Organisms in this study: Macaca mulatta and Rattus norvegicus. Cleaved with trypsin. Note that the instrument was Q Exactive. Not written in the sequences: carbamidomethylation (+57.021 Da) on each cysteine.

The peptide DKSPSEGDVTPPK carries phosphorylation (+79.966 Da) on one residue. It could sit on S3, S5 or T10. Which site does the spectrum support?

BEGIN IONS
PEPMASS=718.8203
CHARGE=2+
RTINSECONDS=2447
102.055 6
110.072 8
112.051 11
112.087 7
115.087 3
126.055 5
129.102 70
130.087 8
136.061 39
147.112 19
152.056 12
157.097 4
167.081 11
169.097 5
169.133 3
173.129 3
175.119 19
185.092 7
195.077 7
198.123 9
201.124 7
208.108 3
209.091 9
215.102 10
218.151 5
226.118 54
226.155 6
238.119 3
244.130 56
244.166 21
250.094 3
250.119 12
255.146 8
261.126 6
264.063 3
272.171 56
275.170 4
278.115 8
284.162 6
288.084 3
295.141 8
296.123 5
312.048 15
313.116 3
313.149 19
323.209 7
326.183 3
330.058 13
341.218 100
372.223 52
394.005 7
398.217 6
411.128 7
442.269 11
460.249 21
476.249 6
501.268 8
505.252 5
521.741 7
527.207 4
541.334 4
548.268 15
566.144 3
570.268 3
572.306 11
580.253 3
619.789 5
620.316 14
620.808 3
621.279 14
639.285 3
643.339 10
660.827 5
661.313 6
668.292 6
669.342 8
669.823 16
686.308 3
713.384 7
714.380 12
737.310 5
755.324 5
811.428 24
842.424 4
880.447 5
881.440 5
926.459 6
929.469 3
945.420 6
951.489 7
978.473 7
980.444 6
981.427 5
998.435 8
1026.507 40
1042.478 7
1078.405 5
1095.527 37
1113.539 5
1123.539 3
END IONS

It is S3, and not S5, that fits b3 at 411.128, y9 at 929.469 and y10 at 1026.507. Ion evidence (y4 at 442.269, y7 at 713.384 and y10 at 1026.507) fits S3, not T10. The modification resides on S3; written in full, DKS[Phospho]PSEGDVTPPK.

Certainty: very high, 99%
Annotation: 102.055: imm. E; 129.102: y1-H2O; 130.087: y1-NH3; 147.112: y1; 226.118: b2-H2O; 226.155: y2-H2O; 244.130: b2; 244.166: y2; 313.149: b3-H3PO4; 323.209: y3-H2O; 341.218: y3; 411.128: b3; 442.269: y4; 505.252: y10-NH3 2+; 541.334: y5; 548.268: y11-H3PO4 2+; 661.313: y12 2+; 669.823: precursor-H3PO4 2+; 713.384: y7; 842.424: y8; 929.469: y9; 998.435: b10-H3PO4; 1026.507: y10; 1078.405: b10-H2O; 1095.527: y11-H3PO4